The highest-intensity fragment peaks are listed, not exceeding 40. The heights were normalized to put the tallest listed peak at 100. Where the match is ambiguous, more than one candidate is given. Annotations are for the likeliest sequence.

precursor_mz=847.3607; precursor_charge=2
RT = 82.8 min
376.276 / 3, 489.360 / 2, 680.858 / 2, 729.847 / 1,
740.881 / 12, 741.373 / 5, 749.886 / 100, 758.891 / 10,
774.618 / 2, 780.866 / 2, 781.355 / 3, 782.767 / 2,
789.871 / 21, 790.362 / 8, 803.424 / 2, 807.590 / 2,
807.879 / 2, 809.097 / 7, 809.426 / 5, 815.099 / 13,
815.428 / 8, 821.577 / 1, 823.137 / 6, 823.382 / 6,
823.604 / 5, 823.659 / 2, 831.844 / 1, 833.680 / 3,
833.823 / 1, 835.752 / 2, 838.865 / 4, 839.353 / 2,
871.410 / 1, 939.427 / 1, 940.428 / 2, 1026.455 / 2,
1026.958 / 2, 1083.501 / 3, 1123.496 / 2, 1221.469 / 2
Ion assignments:
  376.276 y1
  939.427 b6-H3PO4
Best candidate: (tmt)-MMYT(ph)NSNS(ph)K(tmt)
Assignment confidence: low
Competing matches: (tmt)-MMYTNS(ph)NS(ph)K(tmt) (low)
Positional isomers that this scan does not fully resolve.
Protein match: Uncharacterized protein (PF3D7_1308000, C0H5A5)
Location: 248-256
Species: Plasmodium falciparum

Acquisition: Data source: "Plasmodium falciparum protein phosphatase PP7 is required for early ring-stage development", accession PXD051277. Species: Plasmodium falciparum 3D7. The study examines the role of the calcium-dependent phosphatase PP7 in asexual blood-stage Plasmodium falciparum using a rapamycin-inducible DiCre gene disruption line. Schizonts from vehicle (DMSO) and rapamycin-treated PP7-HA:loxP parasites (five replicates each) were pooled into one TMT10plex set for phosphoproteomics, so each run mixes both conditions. The sample: strain: 3D7 DiCre PP7-HA:loxP; material: schizonts (saponin-lysed parasite pellet); medium: RPMI 1640 with Albumax II in human erythrocytes; extract: SMOAC phosphopeptide enrichment, basic reversed-phase fractionation; tmt channels: vehicle (DMSO) vs rapamycin-induced PP7 disruption, 5 each; fraction: fraction 4. Digestion enzyme: trypsin. The instrument in this experiment was Orbitrap Eclipse; ions were fragmented by CID.